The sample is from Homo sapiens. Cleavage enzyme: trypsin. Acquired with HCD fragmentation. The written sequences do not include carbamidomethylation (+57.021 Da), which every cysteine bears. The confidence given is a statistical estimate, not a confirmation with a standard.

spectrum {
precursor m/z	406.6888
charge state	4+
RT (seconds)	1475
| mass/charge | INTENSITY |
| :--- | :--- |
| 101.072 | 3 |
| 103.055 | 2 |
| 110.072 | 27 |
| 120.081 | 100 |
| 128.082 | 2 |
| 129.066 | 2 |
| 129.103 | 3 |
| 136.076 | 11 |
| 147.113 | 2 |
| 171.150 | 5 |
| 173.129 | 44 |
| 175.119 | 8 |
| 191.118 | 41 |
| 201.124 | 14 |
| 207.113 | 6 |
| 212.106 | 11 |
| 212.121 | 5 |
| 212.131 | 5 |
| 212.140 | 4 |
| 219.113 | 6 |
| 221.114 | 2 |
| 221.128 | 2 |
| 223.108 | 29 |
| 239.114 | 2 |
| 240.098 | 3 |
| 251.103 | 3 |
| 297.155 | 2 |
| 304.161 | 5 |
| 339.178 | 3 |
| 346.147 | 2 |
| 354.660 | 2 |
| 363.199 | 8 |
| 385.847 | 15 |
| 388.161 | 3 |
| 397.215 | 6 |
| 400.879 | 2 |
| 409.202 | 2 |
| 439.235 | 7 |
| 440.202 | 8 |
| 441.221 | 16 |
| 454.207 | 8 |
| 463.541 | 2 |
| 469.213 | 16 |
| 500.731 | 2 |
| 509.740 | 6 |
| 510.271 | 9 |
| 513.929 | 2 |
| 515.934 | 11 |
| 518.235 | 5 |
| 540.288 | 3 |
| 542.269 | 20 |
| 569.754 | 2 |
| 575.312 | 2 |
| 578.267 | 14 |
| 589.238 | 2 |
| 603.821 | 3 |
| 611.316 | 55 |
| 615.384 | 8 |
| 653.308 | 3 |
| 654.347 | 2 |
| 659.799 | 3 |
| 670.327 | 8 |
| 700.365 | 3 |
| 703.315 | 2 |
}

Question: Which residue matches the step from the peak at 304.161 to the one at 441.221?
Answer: Here the gap is 137.060, a match for histidine (H) with its residue mass of 137.059.

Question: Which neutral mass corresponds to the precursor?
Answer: It is 1622.726 Da, since (m/z − 1.00728) × 4 gives that value.

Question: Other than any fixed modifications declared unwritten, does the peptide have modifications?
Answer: The answer is no.

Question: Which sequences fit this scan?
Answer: AFSYHNSFQTHER - firm, 99%

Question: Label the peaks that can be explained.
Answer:
mz,ion
120.081,Imm-F
191.118,a2
223.108,int SY-CO
110.072,Imm-H
542.269,y4
441.221,y3
469.213,b4
385.847,y9^3
578.267,y9^2
212.106,y3-H2O^2
136.076,Imm-Y
175.119,y1
440.202,y10^3
670.327,y5
219.113,b2
509.740,y8^2
304.161,y2
518.235,y12^3
388.161,int SYH
101.072,Imm-Q
251.103,int SY
659.799,y10^2
239.114,int TH
409.202,y6^2
500.731,y8-H2O^2
703.315,y11^2
221.114,y3^2
569.754,y9-NH3^2

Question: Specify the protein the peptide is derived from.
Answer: Zinc finger protein 443 (ZNF443, Q9Y2A4), residues 149 to 161.

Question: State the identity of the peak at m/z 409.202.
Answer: Ion y6^2 is the peak at m/z 409.202: the last 6 residues (FQTHER), charge 2+.

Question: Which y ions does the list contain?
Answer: y1, y2, y3, y4, y5, y6, y8, y9, y10, y11 and y12.

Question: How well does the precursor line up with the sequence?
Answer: +2.1 ppm, based on a calculated m/z of 406.6879.